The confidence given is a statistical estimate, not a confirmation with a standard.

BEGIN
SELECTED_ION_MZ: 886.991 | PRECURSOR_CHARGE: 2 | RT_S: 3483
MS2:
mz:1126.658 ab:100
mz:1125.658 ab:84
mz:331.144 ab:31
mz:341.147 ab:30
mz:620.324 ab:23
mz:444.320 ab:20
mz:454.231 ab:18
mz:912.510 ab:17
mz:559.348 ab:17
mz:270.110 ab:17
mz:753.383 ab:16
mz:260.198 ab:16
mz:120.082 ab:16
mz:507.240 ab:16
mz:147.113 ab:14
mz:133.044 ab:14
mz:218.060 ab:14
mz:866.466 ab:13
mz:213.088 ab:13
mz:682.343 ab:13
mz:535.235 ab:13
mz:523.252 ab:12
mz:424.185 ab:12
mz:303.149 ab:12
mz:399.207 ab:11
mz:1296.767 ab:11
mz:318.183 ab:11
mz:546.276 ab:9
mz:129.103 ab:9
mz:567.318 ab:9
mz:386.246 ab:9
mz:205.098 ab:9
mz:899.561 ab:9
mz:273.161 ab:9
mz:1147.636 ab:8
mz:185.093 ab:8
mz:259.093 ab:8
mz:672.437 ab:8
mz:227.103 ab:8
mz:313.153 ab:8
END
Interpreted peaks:
120.082: Imm-F
129.103: y1-H2O
133.044: Imm-C(cam)
147.113: y1
205.098: b2
260.198: y2
318.183: b3
331.144: GLC[Carbamidomethyl] internal
341.147: PEN internal
444.320: y4
454.231: IPEN internal
507.240: a5
535.235: b5
559.348: y5
567.318: PENLI internal
672.437: y6
682.343: PENLID internal
899.561: y8
1125.658: y10
1126.658: y10 iso1
Putative peptide: FGLC[Carbamidomethyl]GIPENLIDALLK
Match probability: 99%
Lower-ranked matches: nothing close
Formula: C81H133N19O23S; Monoisotopic mass: 1771.9542 Da; Bond coverage: 10 of 15; Protein: Succinyl-CoA:3-ketoacid coenzyme A transferase 1, mitochondrial (OXCT1, P55809); Neutral mass: 1771.967 Da; Order not fixed by the main ion series: F1-G2, C4-G5, P7-E8, N9-L10, A13-L14

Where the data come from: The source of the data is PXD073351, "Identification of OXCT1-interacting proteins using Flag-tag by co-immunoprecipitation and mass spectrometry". Taxon: Homo sapiens. Flag immunoprecipitation from Huh7 cells, Flag peptide elution, SDS-PAGE with Coomassie staining, band excision, TCEP reduction, iodoacetamide alkylation, in-gel trypsin digestion; LC-MS/MS on Q Exactive HF-X. Sample details: strain: Huh7; material: cells; extract: Flag immunoprecipitate, in-gel trypsin digest. Protease for the digest: trypsin. The fragmentation method was HCD, and the measurements were made on Q Exactive HF-X.